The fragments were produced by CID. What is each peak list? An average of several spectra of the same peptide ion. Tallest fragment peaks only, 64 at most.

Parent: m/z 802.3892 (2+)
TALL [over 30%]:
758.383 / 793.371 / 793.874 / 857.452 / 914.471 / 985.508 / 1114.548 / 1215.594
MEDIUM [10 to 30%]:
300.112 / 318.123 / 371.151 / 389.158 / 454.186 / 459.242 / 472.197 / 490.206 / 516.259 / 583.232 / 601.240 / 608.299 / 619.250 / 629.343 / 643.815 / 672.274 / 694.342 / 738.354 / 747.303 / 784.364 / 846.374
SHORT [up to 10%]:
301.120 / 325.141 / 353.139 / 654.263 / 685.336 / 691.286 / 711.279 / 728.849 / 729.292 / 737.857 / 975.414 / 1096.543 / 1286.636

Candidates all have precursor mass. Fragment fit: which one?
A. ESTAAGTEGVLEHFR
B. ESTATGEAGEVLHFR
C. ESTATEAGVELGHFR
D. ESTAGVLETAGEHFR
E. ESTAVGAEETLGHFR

C, sequence ESTATEAGVELGHFR. Matches (b and y ions) = 11 for A, 13 for B, 21 for C, 9 for D and 12 for E.

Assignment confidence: confident, 99%
Fragment matches: 300.112 b3-H2O | 301.120 b3-H2O 13C | 318.123 b3 | 371.151 b4-H2O | 389.158 b4 | 459.242 y3 | 472.197 b5-H2O | 490.206 b5 | 516.259 y4 | 601.240 b6-H2O | 608.299 y11^2 | 619.250 b6 | 629.343 y5 | 643.815 y12^2 | 672.274 b7-H2O | 685.336 y13-H2O^2 | 694.342 y13^2 | 728.849 y14-H2O^2 | 729.292 b8-H2O | 737.857 y14^2 | 738.354 y14^2 13C | 747.303 b8 | 758.383 y6 | 793.371 precursor-H2O^2 | 793.874 precursor-NH3^2 | 846.374 b9 | 857.452 y7 | 914.471 y8 | 975.414 b10 | 985.508 y9 | 1096.543 y10-H2O | 1114.548 y10 | 1215.594 y11 | 1286.636 y12